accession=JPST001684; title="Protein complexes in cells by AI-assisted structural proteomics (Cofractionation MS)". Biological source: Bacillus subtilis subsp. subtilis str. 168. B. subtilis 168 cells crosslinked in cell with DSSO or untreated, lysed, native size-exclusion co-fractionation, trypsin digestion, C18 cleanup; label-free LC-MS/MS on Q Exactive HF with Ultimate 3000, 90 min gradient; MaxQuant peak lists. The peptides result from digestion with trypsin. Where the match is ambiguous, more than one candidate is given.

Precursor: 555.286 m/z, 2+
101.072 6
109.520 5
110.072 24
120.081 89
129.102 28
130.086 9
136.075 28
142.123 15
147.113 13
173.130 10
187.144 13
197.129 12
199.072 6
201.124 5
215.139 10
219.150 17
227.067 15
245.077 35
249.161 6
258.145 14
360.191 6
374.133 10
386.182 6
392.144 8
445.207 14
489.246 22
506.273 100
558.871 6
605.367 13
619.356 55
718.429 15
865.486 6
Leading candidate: EDFVLPGYR(me) - good
Explained intensity: 62%
Source protein: Pyruvate dehydrogenase E1 component subunit alpha (pdhA, P21881)
Protein positions: 98-106
Organism: Bacillus subtilis
Peaks accounted for: {"120.081": "imm. F", "136.075": "imm. Y", "227.067": "b2-H2O", "245.077": "b2", "374.133": "b3-H2O", "392.144": "b3", "489.246": "y4-NH3", "506.273": "y4", "619.356": "y5", "718.429": "y6", "865.486": "y7"}